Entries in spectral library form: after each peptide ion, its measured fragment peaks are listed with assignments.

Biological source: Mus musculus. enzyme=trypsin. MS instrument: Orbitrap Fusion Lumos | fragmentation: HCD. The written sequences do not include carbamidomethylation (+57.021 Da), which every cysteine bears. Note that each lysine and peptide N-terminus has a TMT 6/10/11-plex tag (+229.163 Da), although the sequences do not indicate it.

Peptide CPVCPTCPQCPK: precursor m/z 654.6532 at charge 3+
473.33 | 100 y2
746.35 | 66 b4
586.32 | 54 b3
390.20 | 51 b1
858.47 | 42 y5
230.17 | 40 intact tag
376.28 | 38 y1
633.36 | 38 y3
226.12 | 25 int PQ
718.36 | 21 a4
279.67 | 21
558.33 | 17 a3
133.04 | 16 imm(C(cam))
341.13 | 14 int CPT-H2O
386.15 | 13 int CPQ
926.44 | 12 b6-H2O
1151.61 | 12
744.39 | 11 y4-NH3
705.34 | 10
1076.49 | 10 a7
603.40 | 10
944.45 | 10 b6
362.21 | 10 a1
1150.61 | 9
198.12 | 8 int PQ-CO
181.10 | 8 int PT-H2O
1104.48 | 7 b7
487.25 | 7 b2
293.66 | 7
357.16 | 7 int PVC
761.42 | 6 y4
359.14 | 6 int CPT
916.46 | 6 a6
237.17 | 5 y2^2+
429.74 | 5 y5^2+
1018.50 | 5 y6
819.39 | 5
358.15 | 5
331.22 | 5
258.09 | 5 int CP
823.43 | 5
729.43 | 4
250.12 | 4
199.11 | 4 int PT
171.11 | 4 int PT-CO
515.34 | 4
615.35 | 4 y3-H2O
216.13 | 4
328.18 | 4
491.25 | 4
900.42 | 4
718.43 | 4
289.10 | 3 int QC
369.12 | 3
243.14 | 3
475.34 | 3
719.41 | 3
977.53 | 3
489.36 | 3
303.22 | 3
213.07 | 3
590.32 | 3
472.33 | 3
302.18 | 3
Match confidence: 0.99

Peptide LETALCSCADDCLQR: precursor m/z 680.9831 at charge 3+
644.38 | 100 b4
757.46 | 44 b5
573.34 | 41 b3
576.29 | 29 y4
877.38 | 26 y7
806.35 | 23 y6
691.32 | 23 y5
230.17 | 19 intact tag
472.30 | 18 b2
1124.45 | 16 y9
175.12 | 16 y1
616.39 | 16 a4
133.04 | 15 imm(C(cam))
555.33 | 13 b3-H2O
1037.41 | 13 y8
626.37 | 10 b4-H2O
303.18 | 9 y2
729.47 | 8 a5
343.25 | 8 b1
826.49 | 8
917.50 | 6 b6
286.15 | 6 y2-NH3
416.26 | 6 y3
288.20 | 6
248.07 | 6 int CS
600.35 | 6
248.18 | 6
545.35 | 5 a3
1285.48 | 5 y10 M+1
376.28 | 5
529.32 | 4
462.13 | 4 int CADD
601.30 | 4
315.26 | 4 a1
1284.47 | 4 y10
889.50 | 4 a6
985.53 | 4
444.30 | 4 a2
391.09 | 4 int DDC
299.08 | 4
1175.46 | 3
1074.57 | 3
220.07 | 3 int CS-CO
390.20 | 3
178.31 | 3
204.08 | 3
274.12 | 3 int LC
276.06 | 3 int DC
986.52 | 3 b7-H2O
157.06 | 3
559.26 | 3 y4-NH3
984.53 | 3
1020.39 | 3 y8-NH3
313.69 | 2
382.21 | 2
269.12 | 2
278.64 | 2
1005.53 | 2 b7 M+1
572.36 | 2
1073.56 | 2
246.13 | 2 int LC-CO
1004.53 | 2 b7
399.23 | 2 y3-NH3
1206.72 | 2
Match confidence: 0.99

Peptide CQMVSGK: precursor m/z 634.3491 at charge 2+
235.11 | 100
230.17 | 91 intact tag
1110.56 | 70
520.33 | 51 y3
1112.57 | 51
649.30 | 51 b3
390.20 | 37 b1
518.26 | 33 b2
748.37 | 33 b4
362.21 | 25 a1
619.40 | 22 y4
159.09 | 21
750.44 | 20 y5
433.30 | 20 y2
1038.53 | 19
878.50 | 18 y6
444.21 | 16
621.30 | 16 a3
263.10 | 16
1109.56 | 16
835.40 | 15 b5
376.28 | 14 y1
490.26 | 14 a2
244.11 | 13
204.13 | 13
315.17 | 12
602.33 | 12
333.18 | 12
789.41 | 11
574.32 | 11
216.11 | 11
910.43 | 10
461.24 | 10
216.10 | 10
515.34 | 10
720.37 | 9 a4
301.21 | 9
175.09 | 9
120.08 | 8
402.25 | 8
217.10 | 8
389.16 | 8
240.13 | 8
521.28 | 8
414.29 | 7
443.23 | 7
417.23 | 7
217.08 | 7
178.31 | 7
904.44 | 7
407.23 | 6
188.16 | 6
861.47 | 6 y6-NH3
892.42 | 6 b6
503.27 | 6
1093.53 | 6
625.83 | 5 precursor-NH3^2+
176.16 | 5
186.15 | 5
331.14 | 5
273.21 | 5
388.16 | 5
430.29 | 5
248.18 | 5
Match confidence: 0.99

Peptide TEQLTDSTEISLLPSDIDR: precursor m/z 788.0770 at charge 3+
702.34 | 100 y6
588.32 | 74 b3
701.40 | 54 b4
917.48 | 51 b6
175.12 | 44 y1
403.23 | 37 y3
1015.54 | 33 y9
1234.60 | 32 b9
815.43 | 28 y7
300.12 | 28 int PSD
230.17 | 24 intact tag
802.45 | 23 b5
460.26 | 23 b2
178.31 | 21
928.51 | 16 y8
1004.51 | 16 b7
1087.55 | 13 b8-H2O
1105.55 | 13 b8
401.73 | 12
986.50 | 12 b7-H2O
1128.62 | 11 y10
685.31 | 11 y6-NH3
413.20 | 11 int LPSD
392.72 | 10
351.20 | 10
201.12 | 10 int IS
1417.71 | 9 b11-H2O M+1
673.41 | 9 a4
268.09 | 9
273.12 | 9 y2-NH3
217.08 | 9 int TD
560.32 | 8 a3
343.25 | 8
286.10 | 8
556.41 | 8
1416.70 | 8 b11-H2O
528.23 | 8 int PSDID
197.13 | 8
385.21 | 8
294.66 | 7
312.15 | 7
535.27 | 7
1216.59 | 7 b9-H2O
443.33 | 7
605.29 | 7 y5
376.28 | 7
294.14 | 7 y5-H2O^2+
282.11 | 7 int PSD-H2O
477.29 | 6
331.22 | 6 b1
442.32 | 6
231.10 | 6 int TE
669.49 | 6
229.12 | 6 int DI
173.13 | 6 int IS-CO
248.18 | 5
171.08 | 5
684.33 | 5 y6-H2O
642.31 | 5
555.41 | 5
1069.53 | 5
1206.60 | 5 a9
784.44 | 5 b5-H2O
599.79 | 4
Match confidence: 0.99

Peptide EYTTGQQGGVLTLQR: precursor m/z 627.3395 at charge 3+
843.50 | 100 y8
630.39 | 79 y5
623.32 | 66 b3
724.37 | 66 b4
517.31 | 54 y4
522.28 | 49 b2
781.39 | 44 b5
359.21 | 43 b1
786.48 | 39 y7
344.68 | 35
909.45 | 35 b6
175.12 | 30 y1
605.31 | 29 b3-H2O
186.09 | 28 int GQ
971.56 | 26 y9
706.36 | 22 b4-H2O
230.17 | 21 intact tag
954.54 | 21 y9-NH3
798.42 | 20
286.15 | 19 y2-NH3
416.26 | 19 y3
729.46 | 16 y6
881.46 | 16 a6
696.38 | 14 a4
579.30 | 13
680.34 | 13
303.18 | 12 y2
297.12 | 12
240.10 | 11
353.68 | 11
763.38 | 10 b5-H2O
297.16 | 10
494.28 | 10 a2
331.22 | 9 a1
595.33 | 9 a3
1152.55 | 9 b9 M+1
1151.55 | 9 b9
477.28 | 8 y9-H2O^2+
399.23 | 7 y3-NH3
287.13 | 7 int TGQ
548.27 | 7
214.12 | 7 int GGV
169.06 | 6
269.12 | 6 int TGQ-H2O
381.70 | 6
500.28 | 6 y4-NH3
382.19 | 6
547.77 | 6
410.24 | 6
303.16 | 6
280.09 | 6
215.14 | 6 int LT
159.08 | 6 int TG
242.15 | 6 int LQ
737.36 | 6
612.38 | 5 y5-H2O
243.11 | 5 int QGG
187.14 | 5 int LT-CO
167.08 | 5
268.14 | 5
158.09 | 5 y1-NH3
239.11 | 5
325.15 | 4
1037.51 | 4 b7
Match confidence: 0.99